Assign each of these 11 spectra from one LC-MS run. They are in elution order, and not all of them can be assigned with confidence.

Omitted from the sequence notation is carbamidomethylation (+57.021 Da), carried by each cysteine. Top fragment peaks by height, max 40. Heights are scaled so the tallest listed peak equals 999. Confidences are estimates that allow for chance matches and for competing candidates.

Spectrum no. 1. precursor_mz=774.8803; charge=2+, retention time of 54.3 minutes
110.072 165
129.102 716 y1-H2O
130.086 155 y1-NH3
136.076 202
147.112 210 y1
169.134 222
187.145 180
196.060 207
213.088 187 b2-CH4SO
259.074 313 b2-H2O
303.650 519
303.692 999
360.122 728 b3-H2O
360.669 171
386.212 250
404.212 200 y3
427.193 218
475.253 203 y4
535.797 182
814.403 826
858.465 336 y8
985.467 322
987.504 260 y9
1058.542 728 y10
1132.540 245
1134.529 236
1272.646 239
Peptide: EM(+15.99)TLAEAQALAQEK, very likely, 90%
Molecular formula: C64H109N17O25S
Precursor error: -2.6 ppm
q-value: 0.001
Another precursor seems to contribute: VGIM(+15.99)FGNPETTPGGR (2+, m/z 774.88): y4 386.212, y8 814.403, y10 985.467, y11 1132.540

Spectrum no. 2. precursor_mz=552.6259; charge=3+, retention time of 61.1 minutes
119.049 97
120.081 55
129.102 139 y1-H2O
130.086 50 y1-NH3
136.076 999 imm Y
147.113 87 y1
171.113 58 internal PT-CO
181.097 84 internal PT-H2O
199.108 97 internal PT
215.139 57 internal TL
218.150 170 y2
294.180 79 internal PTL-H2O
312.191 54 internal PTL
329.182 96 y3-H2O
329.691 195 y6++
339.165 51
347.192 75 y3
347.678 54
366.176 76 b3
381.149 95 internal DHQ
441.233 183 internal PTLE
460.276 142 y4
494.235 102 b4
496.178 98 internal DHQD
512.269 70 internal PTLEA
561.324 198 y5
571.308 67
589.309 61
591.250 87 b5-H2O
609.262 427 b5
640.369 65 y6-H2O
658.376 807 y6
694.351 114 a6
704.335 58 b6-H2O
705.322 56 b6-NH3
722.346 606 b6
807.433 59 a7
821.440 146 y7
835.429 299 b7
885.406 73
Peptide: IDHQDLLYPTLEAK, near certain, 99%
Molecular formula: C75H118N18O24
Precursor error: -0.5 ppm
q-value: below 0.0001

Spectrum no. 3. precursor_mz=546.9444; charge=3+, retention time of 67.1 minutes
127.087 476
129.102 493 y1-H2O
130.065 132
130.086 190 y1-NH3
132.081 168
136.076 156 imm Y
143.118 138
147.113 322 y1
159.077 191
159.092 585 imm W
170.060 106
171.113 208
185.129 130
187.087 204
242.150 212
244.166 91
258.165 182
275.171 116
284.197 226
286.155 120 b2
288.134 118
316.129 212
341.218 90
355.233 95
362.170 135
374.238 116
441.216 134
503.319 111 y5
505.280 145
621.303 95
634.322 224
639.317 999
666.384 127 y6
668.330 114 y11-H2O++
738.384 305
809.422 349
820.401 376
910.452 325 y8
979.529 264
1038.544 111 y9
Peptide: VWEWKDEYAATIK, near certain, 98%
Molecular formula: C78H111N17O22
Precursor error: +1.5 ppm
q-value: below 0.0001
Another precursor seems to contribute: LGLAVPTYMK (2+, m/z 546.81): b2 171.113, b3 284.197, b4 355.233, y3 441.216, y5 639.317, y6 738.384, y7 809.422, y9 979.529

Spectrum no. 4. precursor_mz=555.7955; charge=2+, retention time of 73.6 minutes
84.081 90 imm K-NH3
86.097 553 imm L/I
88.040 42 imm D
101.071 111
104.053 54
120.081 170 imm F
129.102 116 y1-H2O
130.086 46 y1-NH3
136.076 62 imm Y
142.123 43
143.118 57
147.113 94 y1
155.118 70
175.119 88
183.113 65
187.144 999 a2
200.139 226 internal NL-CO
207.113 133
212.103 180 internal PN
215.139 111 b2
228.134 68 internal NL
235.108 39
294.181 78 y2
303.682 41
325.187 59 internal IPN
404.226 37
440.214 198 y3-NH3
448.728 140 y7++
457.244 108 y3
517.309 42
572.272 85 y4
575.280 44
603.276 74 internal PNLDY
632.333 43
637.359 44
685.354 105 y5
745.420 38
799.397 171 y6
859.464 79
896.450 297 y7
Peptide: TIPNLDYFK, near certain, 99%
Molecular formula: C53H79N11O15
Precursor error: +0.7 ppm
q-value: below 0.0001

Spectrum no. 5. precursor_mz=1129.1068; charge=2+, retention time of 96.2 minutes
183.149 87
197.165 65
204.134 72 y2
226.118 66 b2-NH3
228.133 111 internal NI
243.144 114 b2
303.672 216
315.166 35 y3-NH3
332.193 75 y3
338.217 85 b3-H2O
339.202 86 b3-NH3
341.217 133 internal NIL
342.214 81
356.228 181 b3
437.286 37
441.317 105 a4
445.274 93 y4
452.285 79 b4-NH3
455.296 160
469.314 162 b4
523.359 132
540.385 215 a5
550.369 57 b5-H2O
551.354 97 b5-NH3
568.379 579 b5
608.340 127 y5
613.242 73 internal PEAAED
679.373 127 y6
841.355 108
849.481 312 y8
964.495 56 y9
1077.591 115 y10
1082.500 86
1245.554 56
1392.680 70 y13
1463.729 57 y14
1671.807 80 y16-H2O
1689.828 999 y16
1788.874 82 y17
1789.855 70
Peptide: KNILVPEAAEDLDGLAYLQGK, near certain, 99%
Molecular formula: C101H165N25O33
Precursor error: -0.5 ppm
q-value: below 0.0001

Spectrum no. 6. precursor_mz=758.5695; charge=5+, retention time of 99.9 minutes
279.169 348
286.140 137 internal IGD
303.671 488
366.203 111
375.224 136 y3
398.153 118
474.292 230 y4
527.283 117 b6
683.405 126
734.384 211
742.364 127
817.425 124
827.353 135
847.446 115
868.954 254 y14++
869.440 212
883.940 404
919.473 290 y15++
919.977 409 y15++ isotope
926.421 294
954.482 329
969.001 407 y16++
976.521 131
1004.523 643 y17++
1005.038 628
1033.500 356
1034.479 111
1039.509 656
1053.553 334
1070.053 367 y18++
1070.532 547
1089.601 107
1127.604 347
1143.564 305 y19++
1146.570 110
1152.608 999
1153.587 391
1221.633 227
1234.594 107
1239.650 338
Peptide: AIIGDGGAM(+15.99)GGKDSQEFMAVTPDRTDLEHWLVLDK, very likely, 85%
Molecular formula: C164H258N44O55S2
Precursor error: -2.0 ppm
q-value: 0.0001
Another precursor seems to contribute: KGYTFDDVLLIPAESHVLPNEVSMQTK (4+, m/z 758.64): b7 827.353, b8 926.421, y9 1033.500, b9 1039.509

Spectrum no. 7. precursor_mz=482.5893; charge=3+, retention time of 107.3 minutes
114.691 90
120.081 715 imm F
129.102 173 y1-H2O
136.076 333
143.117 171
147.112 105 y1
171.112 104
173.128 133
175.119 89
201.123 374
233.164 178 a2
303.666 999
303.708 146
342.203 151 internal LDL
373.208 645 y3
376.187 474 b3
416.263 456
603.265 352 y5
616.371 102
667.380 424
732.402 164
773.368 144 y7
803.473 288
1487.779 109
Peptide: FLDLLAGIDDPEK, very likely, 90%
Molecular formula: C66H104N14O22
Precursor error: +0.8 ppm
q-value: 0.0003

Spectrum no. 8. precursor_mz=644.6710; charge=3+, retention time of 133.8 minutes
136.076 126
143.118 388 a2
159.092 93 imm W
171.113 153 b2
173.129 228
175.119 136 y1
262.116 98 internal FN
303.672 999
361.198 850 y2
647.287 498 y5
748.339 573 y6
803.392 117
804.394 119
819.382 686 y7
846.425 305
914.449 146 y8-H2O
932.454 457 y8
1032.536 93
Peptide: GIFNGIDALVLATGNDWR, very likely, 90%
Molecular formula: C87H134N24O26
Precursor error: +0.5 ppm
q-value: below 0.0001

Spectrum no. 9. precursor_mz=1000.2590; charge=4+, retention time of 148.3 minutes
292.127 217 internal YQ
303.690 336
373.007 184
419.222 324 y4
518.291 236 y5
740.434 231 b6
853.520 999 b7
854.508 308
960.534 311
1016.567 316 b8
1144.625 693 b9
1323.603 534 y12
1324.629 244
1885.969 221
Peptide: IIDRELIYQISDYLNENDIQILNTNFEEAVSNAK, toss-up, 60%

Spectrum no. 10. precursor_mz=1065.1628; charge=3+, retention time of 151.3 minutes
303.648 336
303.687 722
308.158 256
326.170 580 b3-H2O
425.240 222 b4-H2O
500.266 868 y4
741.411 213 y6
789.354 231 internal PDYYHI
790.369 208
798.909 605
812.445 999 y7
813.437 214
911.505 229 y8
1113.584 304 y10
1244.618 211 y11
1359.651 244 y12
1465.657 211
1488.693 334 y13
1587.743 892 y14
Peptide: EITVDEMPDYYHIVEDMAMVAQIPMPR, very likely, 90%
Molecular formula: C140H217N33O44S4
Precursor error: +0.8 ppm
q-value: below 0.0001

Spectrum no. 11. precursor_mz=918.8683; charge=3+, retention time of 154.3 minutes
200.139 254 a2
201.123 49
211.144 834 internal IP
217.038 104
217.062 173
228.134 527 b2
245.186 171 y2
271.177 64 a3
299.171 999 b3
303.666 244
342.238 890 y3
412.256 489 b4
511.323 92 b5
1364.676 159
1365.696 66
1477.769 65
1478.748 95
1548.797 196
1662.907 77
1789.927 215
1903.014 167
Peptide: NLAIVPFNGVIATHLGEGAIALGAIPII, toss-up, 60%

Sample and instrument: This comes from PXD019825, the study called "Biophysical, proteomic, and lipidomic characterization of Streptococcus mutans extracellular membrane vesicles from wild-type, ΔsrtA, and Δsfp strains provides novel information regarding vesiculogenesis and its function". Sample organism: Streptococcus mutans serotype C. Sample details: material: cytoplasmic membrane; medium: Terleckyj defined medium; genotype: wild type. Protease: trypsin. The data come from Q Exactive HF.